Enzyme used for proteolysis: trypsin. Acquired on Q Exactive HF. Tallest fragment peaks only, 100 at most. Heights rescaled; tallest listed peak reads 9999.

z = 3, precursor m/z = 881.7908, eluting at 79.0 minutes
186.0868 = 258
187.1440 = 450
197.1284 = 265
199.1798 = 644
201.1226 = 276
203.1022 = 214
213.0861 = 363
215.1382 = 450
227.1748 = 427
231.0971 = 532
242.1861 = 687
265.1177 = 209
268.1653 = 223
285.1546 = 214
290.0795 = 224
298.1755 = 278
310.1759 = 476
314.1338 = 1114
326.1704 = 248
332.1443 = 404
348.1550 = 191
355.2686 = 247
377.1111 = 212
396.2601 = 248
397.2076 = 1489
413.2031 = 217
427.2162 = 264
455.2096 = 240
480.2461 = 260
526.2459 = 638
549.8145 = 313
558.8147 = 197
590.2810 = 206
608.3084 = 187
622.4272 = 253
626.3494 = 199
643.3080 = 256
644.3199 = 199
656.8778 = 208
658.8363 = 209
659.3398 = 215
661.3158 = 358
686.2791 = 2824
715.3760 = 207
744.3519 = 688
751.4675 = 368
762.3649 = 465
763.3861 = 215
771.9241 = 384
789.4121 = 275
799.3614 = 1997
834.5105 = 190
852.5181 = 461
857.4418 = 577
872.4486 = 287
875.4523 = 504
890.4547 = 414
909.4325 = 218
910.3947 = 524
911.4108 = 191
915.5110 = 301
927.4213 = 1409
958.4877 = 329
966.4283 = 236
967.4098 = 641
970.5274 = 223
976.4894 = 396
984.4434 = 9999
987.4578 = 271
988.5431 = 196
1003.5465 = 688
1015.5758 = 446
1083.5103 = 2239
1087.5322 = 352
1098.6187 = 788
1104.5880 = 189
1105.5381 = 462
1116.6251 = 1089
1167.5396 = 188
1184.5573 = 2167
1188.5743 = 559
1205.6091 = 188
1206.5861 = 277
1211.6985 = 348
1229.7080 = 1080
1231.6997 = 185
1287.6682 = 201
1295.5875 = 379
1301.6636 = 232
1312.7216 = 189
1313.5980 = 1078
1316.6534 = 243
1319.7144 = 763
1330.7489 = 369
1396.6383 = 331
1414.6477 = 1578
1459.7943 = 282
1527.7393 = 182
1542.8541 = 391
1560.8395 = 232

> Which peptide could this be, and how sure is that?
LLKPGIETYTITETVGQIC(+57.02)ESYK (0.99)

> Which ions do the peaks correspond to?
186.0868 [internal-GQ], 187.1440 [internal-TI-CO], 197.1284 [internal-TI-H2O], 199.1798 [a2], 201.1226 [internal-TV], 203.1022 [internal-ET-CO], 213.0861 [internal-ET-H2O], 215.1382 [internal-TI], 227.1748 [b2], 231.0971 [internal-ET], 242.1861 [internal-LK], 265.1177 [internal-TY], 268.1653 [internal-PGI], 285.1546 [internal-VGQ], 290.0795 [internal-C(+57.02)E], 310.1759 [y2], 314.1338 [internal-TET-H2O], 332.1443 [internal-TET], 355.2686 [b3], 377.1111 [internal-C(+57.02)ES], 396.2601 [internal-LKPG], 397.2076 [y3], 455.2096 [y7-H2O++], 526.2459 [y4], 549.8145 [b10-H2O++], 558.8147 [b10++], 622.4272 [b6], 656.8778 [b12-H2O++], 661.3158 [internal-PGIETY], 686.2791 [y5], 751.4675 [b7], 771.9241 [b14-H2O++], 799.3614 [y6], 834.5105 [b8-H2O], 852.5181 [b8], 910.3947 [y7-NH3], 927.4213 [y7], 966.4283 [y8-H2O], 967.4098 [y8-NH3], 970.5274 [b18-H2O++], 984.4434 [y8], 1015.5758 [b9], 1083.5103 [y9], 1098.6187 [b10-H2O], 1116.6251 [b10], 1167.5396 [y10-NH3], 1184.5573 [y10], 1211.6985 [b11-H2O], 1229.7080 [b11], 1295.5875 [y11-H2O], 1313.5980 [y11], 1330.7489 [b12], 1396.6383 [y12-H2O], 1414.6477 [y12], 1459.7943 [b13], 1527.7393 [y13], 1560.8395 [b14]

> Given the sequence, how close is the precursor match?
Referenced to the computed m/z of 881.7911, the error is -0.3 ppm.

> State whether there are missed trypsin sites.
No.

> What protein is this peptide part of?
Peptidase M24 domain-containing protein (A0A7M7Q978), residues 155 to 177; number of other genes with the same peptide: 2.

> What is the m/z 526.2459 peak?
The peak at m/z 526.2459 is the ion y4, which here means the last 4 residues (ESYK), charge 1+.